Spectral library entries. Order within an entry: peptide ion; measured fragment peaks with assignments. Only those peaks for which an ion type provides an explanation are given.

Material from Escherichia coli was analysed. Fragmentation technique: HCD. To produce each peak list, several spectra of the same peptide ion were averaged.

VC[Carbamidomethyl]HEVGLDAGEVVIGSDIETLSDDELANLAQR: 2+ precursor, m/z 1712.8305
* (267.108,17) internal-HE
* (303.177,15) y2
* (348.166,6) internal-HEV-H2O
* (366.177,10) internal-HEV
* (374.214,28) y3
* (397.165,38) b3
* (427.139,8) internal-C[Carbamidomethyl]HE
* (487.298,17) y4
* (498.212,13) a4
* (526.208,100) b4
* (597.281,14) a5
* (601.342,28) y5
* (625.276,93) b5
* (672.379,28) y6
* (682.297,35) b6
* (767.385,11) a7
* (785.464,23) y7
* (795.382,53) b7
* (910.409,95) b8
* (914.506,67) y8
* (981.446,48) b9
* (1029.533,68) y9
* (1038.468,18) b10
* (1139.513,7) a11
* (1144.560,17) y10
* (1167.510,62) b11
* (1231.591,55) y11
* (1238.583,8) a12
* (1266.579,76) b12
* (1344.675,21) y12
* (1347.634,6) b13-H2O
* (1365.647,82) b13
* (1445.724,39) y13
* (1478.732,77) b14
* (1535.752,12) b15
* (1574.750,35) y14
* (1622.780,8) b16
* (1687.849,51) y15
* (1737.815,25) b17
* (1802.885,17) y16
* (1803.866,14) y16 M+1
* (1850.903,12) b18
* (1889.917,19) y17
* (1890.897,17) y17 M+1
* (1928.932,7) y18-H2O
* (1979.942,14) b19
* (2194.080,10) b21
Match confidence: high

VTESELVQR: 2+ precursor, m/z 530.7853
* (74.061,13) T immonium
* (84.045,18) E-H2O immonium
* (86.097,44) L/I immonium
* (101.071,15) Q immonium
* (102.055,34) E immonium
* (158.092,8) y1-NH3
* (173.128,100) a2
* (175.119,71) y1
* (183.113,57) b2-H2O
* (201.123,64) b2
* (203.102,31) internal-TE-CO
* (213.087,12) internal-TE-H2O
* (215.139,7) internal-EL-CO
* (228.134,6) internal-VQ
* (231.097,24) internal-TE
* (243.134,4) internal-EL
* (303.177,30) y2
* (312.155,17) b3-H2O
* (318.129,4) internal-TES
* (330.166,8) b3
* (402.246,36) y3
* (515.330,43) y4
* (644.372,25) y5
* (731.404,98) y6
* (842.436,13) y7-H2O
* (860.447,84) y7
* (961.495,34) y8
Match confidence: high

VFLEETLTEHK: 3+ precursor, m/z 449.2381
* (102.055,5) E immonium
* (110.072,14) H immonium
* (120.081,100) F immonium
* (129.102,13) y1-H2O
* (130.086,5) y1-NH3
* (147.113,9) y1
* (219.149,23) a2
* (247.144,8) b2
* (266.161,7) y2-H2O
* (284.172,12) y2
* (368.157,3) internal-TEH
* (372.176,2) internal-LEE
* (390.207,3) internal-FLE
* (395.206,2) y3-H2O
* (413.215,2) y3
* (420.216,2) y7-H2O++
* (484.740,4) y8-H2O++
* (514.263,13) y4
* (550.290,2) y9++
* (627.346,7) y5
* (728.394,9) y6
* (839.422,4) y7-H2O
* (857.435,12) y7
* (968.468,4) y8-H2O
* (986.480,12) y8
Match confidence: high